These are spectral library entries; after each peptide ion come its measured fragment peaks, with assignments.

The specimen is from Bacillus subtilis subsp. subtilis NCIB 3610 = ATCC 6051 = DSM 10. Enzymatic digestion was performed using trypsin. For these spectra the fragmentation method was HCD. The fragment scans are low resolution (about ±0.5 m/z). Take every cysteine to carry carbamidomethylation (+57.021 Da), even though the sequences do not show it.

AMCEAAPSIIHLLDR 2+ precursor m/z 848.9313
#1 1064.6;100
#2 1063.6;55 y9
#3 361.1;35
#4 1135.6;28
#5 290.1;23 y2
#6 1065.7;21
#7 432.1;15
#8 532.7;14 y9(2+)
#9 653.2;13 y5
#10 363.1;13 b3
#11 492.0;11 b4
#12 1134.5;11 y10
#13 272.1;10 y2-18
#14 748.4;10
#15 1136.9;10
#16 270.2;10
#17 767.3;10
#18 634.1;10 b6
#19 563.1;9 b5
#20 262.2;9
#21 389.2;9
#22 403.2;8 y3
#23 654.3;8
#24 362.1;8
#25 503.1;8
#26 291.1;8
#27 516.2;8 y4
#28 298.1;8
#29 343.1;7
#30 766.4;7 y6
#31 401.2;7
#32 433.1;7
#33 292.1;7
#34 518.2;6
#35 364.2;6
#36 344.3;6
#37 421.1;6
#38 412.2;6
#39 345.2;6
#40 967.5;5
How sure: 99%

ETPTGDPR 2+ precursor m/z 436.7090
#1 272.2;100 y2
#2 371.1;38
#3 642.2;16 y6
#4 321.8;12 y6(2+)
#5 273.1;9
#6 372.1;6
#7 545.2;6 y5
#8 203.1;5 a2
#9 213.1;4 b2-18
#10 231.1;4 b2
#11 643.3;4 y6 iso1
#12 444.2;3 y4
#13 353.1;2
#14 255.1;2 y2-17
#15 254.2;2
#16 256.1;2
#17 565.2;2
#18 274.1;2
#19 555.1;1
#20 370.5;1
#21 420.2;1
#22 419.3;1
#23 546.2;1 y5 iso1
How sure: 99%

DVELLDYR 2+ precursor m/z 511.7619
#1 338.2;100 y2
#2 808.3;74 y6
#3 215.1;45 b2
#4 679.3;42 y5
#5 566.2;33 y4
#6 453.1;28 y3
#7 809.4;27 y6 iso1
#8 344.1;24 b3
#9 339.1;14
#10 790.3;9 y6-18
#11 680.4;9 y5 iso1
#12 567.3;6 y4 iso1
#13 283.7;6 y4(2+)
#14 454.1;6 y3 iso1
#15 321.1;5 y2-17
#16 243.2;5
#17 791.3;4
#18 229.2;4
#19 345.1;4
#20 457.2;4 b4
#21 216.1;4
#22 436.2;3 y3-17
#23 251.1;3
#24 342.2;2
#25 549.2;2 y4-17
#26 279.1;2
#27 201.1;2
#28 326.2;2
#29 917.4;2
#30 471.1;2
#31 225.1;2
#32 214.5;2
#33 370.1;2
#34 316.2;2
#35 494.2;2
#36 206.1;1
#37 411.1;1
#38 399.1;1
#39 407.2;1
#40 298.1;1
How sure: 99%

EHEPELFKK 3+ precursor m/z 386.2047
#1 377.9;100
#2 249.1;93 b2-18
#3 422.3;82 y3
#4 276.2;68
#5 267.1;66 b2
#6 396.2;66 b3
#7 275.2;58 y2
#8 475.1;53
#9 221.2;52
#10 587.2;45
#11 369.1;44
#12 535.3;43 y4
#13 380.3;41 prec-18(3+)
#14 674.3;36
#15 604.2;33
#16 268.4;32 y4(2+)
#17 374.4;31
#18 215.2;30
#19 362.9;29
#20 294.2;29
#21 575.2;28
#22 308.0;28
#23 437.0;27
#24 250.0;26
#25 447.2;26
#26 659.2;26
#27 493.1;24 b4
#28 557.2;24
#29 350.2;23
#30 265.4;23
#31 337.8;23
#32 558.2;23
#33 392.1;22
#34 258.1;22 y2-17
#35 446.2;22
#36 343.2;22
#37 209.1;21
#38 586.2;21
#39 212.1;21
#40 257.2;20 y2-18
How sure: 99%